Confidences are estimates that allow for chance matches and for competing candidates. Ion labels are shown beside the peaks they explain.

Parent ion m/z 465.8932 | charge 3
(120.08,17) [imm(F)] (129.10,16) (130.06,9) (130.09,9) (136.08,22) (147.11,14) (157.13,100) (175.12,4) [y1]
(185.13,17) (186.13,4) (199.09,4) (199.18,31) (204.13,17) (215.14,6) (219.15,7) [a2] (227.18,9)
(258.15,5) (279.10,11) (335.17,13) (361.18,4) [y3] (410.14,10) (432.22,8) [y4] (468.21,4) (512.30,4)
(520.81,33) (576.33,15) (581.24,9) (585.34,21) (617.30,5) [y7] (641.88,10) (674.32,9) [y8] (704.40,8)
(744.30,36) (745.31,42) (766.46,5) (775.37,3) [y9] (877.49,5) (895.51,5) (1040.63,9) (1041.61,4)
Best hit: VFTSWTGGGAAAS[+27.9949]R (0.40) or something unlisted (0.60)

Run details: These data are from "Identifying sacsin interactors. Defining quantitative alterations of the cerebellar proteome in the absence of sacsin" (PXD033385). Organisms in this study: Homo sapiens and Mus musculus. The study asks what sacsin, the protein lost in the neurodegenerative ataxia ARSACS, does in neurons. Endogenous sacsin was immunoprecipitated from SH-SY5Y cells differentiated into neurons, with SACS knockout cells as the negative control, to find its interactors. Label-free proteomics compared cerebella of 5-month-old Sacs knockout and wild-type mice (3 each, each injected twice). Sample conditions: strain: C57BL/6; material: cerebellum; genotype: wild type; extract: whole tissue lysate (8 M urea); method: Orbitrap Exploris 480. Enzyme used for proteolysis: trypsin. Method used for fragmentation: HCD.